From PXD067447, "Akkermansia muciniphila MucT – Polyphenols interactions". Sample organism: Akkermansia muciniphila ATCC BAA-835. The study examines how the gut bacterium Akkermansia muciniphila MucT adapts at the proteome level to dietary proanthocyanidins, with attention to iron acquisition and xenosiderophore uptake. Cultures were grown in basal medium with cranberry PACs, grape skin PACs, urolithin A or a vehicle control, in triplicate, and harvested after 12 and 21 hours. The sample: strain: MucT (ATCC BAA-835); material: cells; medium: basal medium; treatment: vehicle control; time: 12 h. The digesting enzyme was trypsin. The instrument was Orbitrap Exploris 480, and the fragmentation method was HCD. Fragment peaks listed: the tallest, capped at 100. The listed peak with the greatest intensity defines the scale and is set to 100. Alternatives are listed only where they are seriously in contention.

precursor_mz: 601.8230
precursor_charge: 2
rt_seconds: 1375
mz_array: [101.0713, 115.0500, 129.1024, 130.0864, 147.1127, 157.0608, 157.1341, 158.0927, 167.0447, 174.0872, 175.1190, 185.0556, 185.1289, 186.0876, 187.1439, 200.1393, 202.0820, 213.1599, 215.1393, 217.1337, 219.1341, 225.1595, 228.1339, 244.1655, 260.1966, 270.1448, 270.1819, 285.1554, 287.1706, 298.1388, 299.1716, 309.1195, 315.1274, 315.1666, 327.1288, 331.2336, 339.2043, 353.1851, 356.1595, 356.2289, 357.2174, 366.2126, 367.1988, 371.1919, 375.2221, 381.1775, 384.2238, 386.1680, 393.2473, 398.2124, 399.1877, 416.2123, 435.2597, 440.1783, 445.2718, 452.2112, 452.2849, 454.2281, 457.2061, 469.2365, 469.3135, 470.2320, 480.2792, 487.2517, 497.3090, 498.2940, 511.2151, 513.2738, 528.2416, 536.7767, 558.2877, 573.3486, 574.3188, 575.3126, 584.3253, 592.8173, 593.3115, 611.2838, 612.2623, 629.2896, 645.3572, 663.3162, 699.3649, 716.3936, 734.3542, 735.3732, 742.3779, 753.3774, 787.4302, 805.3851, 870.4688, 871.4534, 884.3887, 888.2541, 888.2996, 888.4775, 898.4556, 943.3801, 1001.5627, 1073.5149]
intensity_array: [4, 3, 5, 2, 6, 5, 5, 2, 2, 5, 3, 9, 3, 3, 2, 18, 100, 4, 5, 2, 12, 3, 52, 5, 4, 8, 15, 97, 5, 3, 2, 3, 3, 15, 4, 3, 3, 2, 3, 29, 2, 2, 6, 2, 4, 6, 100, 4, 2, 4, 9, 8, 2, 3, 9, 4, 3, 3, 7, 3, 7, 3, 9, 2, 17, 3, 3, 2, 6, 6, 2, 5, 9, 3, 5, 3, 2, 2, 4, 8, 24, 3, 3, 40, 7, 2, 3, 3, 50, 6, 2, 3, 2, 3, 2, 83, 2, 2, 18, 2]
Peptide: SNITAAAENAIK [0.99]
Mods: none | Chemical formula: C50H87N15O19 | Monoisotopic mass: 1201.6303 Da | Error: +1.0 ppm | Explained intensity: 52% | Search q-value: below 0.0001 | From protein: Peptidase M16 domain protein (Amuc_0576, B2UPD6) | Taxon: Akkermansia muciniphila | Stretches of unproven order: S1-N2
Explained peaks:
129.1024 y1-H2O
130.0864 y1-NH3
147.1127 y1
157.1341 AI-CO internal
158.0927 NA-CO internal
174.0872 a2
185.0556 b2-NH3
185.1289 AI internal
186.0876 NA internal
187.1439 IT-CO internal
200.1393 NI-CO internal
202.0820 b2
215.1393 IT internal
228.1339 NI internal
260.1966 y2
287.1706 a3
298.1388 b3-NH3
299.1716 NAI internal
315.1274 AEN internal
315.1666 b3
331.2336 y3
386.1680 AAEN internal
399.1877 b4-NH3
416.2123 b4
445.2718 y4
469.2365 b5-H2O
487.2517 b5
558.2877 b6
574.3188 y5
592.8173 precursor-H2O^2
593.3115 precursor-NH3^2
645.3572 y6
699.3649 y7-NH3
716.3936 y7
787.4302 y8
870.4688 y9-H2O
871.4534 y9-NH3
888.4775 y9
1001.5627 y10